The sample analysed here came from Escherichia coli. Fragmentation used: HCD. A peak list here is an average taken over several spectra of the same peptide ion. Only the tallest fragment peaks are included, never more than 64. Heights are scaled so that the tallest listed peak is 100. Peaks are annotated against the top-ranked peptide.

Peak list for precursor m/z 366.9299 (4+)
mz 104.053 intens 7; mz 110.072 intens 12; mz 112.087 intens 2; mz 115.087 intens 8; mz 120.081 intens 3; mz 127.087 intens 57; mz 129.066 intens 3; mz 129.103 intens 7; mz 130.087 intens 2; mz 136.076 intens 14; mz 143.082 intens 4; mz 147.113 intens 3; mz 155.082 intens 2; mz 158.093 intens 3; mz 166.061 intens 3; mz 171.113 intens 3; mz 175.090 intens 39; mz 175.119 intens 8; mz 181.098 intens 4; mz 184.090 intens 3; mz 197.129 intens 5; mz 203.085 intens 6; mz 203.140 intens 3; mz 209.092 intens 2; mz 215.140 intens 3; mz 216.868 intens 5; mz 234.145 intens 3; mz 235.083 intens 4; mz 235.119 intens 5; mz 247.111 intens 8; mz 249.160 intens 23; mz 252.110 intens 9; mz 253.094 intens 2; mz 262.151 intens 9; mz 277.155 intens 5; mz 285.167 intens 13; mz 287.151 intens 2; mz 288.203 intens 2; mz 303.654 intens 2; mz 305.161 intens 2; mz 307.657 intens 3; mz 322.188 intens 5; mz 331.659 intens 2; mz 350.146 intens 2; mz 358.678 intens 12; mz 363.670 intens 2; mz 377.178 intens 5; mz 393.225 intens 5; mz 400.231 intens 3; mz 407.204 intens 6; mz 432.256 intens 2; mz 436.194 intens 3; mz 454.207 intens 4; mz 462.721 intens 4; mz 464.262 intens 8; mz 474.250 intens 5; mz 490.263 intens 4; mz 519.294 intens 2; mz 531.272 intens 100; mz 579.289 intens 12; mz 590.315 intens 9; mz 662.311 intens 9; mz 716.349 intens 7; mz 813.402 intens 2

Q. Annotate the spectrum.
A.
y1 175.119
y2 322.188
y3 393.225
y4 464.262
y5 579.289
y6 716.349
y6^2+ 358.678
y7 813.402
y7^2+ 407.204
b2 252.110
b4 454.207
y1-NH3 158.093
y2-NH3 305.161
b2-NH3 235.083
b4-H2O 436.194
int PHD 350.146
imm H 110.072
imm R-NH3 112.087
imm F 120.081

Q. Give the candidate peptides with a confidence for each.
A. NHTTPTPHDAAFR
Confidence: high

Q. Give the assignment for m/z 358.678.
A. The ion y6^2+ accounts for m/z 358.678: the last 6 residues (HDAAFR), charge 2+.

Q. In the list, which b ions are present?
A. b2 and b4.